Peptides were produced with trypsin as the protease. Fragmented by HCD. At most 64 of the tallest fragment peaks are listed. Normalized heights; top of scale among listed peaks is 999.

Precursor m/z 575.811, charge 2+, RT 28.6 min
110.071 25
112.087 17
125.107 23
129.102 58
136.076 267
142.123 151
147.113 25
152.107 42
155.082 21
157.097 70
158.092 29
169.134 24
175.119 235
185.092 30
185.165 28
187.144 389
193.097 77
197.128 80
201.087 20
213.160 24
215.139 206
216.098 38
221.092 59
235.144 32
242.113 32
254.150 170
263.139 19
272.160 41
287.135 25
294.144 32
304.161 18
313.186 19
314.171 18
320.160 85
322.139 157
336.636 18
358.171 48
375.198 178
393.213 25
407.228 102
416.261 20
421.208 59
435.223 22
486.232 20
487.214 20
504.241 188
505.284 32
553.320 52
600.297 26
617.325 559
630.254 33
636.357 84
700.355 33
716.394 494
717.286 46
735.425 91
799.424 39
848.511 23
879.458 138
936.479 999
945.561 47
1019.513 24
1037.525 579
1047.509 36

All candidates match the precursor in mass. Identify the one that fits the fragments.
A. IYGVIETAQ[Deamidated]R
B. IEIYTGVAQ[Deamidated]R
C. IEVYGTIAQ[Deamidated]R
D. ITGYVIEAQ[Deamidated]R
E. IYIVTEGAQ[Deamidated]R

Result: D, ITGYVIEAQ[Deamidated]R.

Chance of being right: 99%
Annotation: y1 (175.12); y2 (304.16); y3 (375.20); y4 (504.24); y5 (617.33); y6 (716.39); y7 (879.46); y8 (936.48); y9 (1037.53); b2 (215.14); b3 (272.16); b4 (435.22); y1-NH3 (158.09); y2-NH3 (287.14); y3-NH3 (358.17); y4-H2O (486.23); y4-NH3 (487.21); y5-NH3 (600.30); y9-H2O (1019.51); b2-H2O (197.13); b3-H2O (254.15); a2 (187.14); a4 (407.23); internal-VI-CO (185.17); internal-GY-CO (193.10); internal-EA (201.09); internal-VI (213.16); internal-GY (221.09); internal-YV-CO (235.14); internal-YV (263.14); internal-IEA (314.17); internal-GYV (320.16); internal-TGY (322.14); internal-TGYV (421.21); Imm-R-NH3 (112.09); Imm-Y (136.08)